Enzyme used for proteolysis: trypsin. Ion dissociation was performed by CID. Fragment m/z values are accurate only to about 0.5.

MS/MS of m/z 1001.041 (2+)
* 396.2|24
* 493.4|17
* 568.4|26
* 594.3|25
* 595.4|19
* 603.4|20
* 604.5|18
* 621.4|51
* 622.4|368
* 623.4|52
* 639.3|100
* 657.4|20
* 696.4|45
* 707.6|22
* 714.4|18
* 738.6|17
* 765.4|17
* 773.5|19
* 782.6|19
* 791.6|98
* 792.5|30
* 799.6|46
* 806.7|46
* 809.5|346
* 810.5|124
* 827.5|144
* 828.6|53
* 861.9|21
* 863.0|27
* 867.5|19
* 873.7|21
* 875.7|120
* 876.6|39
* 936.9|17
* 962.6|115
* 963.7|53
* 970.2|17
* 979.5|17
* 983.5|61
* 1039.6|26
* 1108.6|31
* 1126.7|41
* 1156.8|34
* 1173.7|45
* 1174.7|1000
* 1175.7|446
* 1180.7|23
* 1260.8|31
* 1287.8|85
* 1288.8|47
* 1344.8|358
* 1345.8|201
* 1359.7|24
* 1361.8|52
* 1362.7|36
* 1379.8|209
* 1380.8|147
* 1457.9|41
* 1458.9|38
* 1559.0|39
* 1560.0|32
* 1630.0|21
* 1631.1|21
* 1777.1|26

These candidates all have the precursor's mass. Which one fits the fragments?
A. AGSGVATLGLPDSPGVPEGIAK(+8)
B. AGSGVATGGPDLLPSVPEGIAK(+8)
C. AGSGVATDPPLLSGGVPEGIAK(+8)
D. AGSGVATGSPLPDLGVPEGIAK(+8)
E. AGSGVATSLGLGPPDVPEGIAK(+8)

Choose A, AGSGVATLGLPDSPGVPEGIAK(+8).

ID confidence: 99%
Peak assignments: {"396.2": "y4", "622.4": "y6", "623.4": "y6 M+1", "639.3": "b8-H2O", "657.4": "b8", "696.4": "b9-H2O", "714.4": "b9", "799.6": "a10", "809.5": "b10-H2O", "810.5": "b10-H2O M+1", "827.5": "b10", "828.6": "b10 M+1", "875.7": "y9", "876.6": "y9 M+1", "962.6": "y10", "963.7": "y10 M+1", "1039.6": "b12", "1108.6": "b13-H2O", "1126.7": "b13", "1174.7": "y12", "1175.7": "y12 M+1", "1287.8": "y13", "1288.8": "y13 M+1", "1344.8": "y14", "1345.8": "y14 M+1", "1361.8": "b16-H2O", "1362.7": "b16-H2O M+1", "1379.8": "b16", "1380.8": "b16 M+1", "1457.9": "y15", "1559.0": "y16", "1560.0": "y16 M+1", "1630.0": "y17", "1631.1": "y17 M+1"}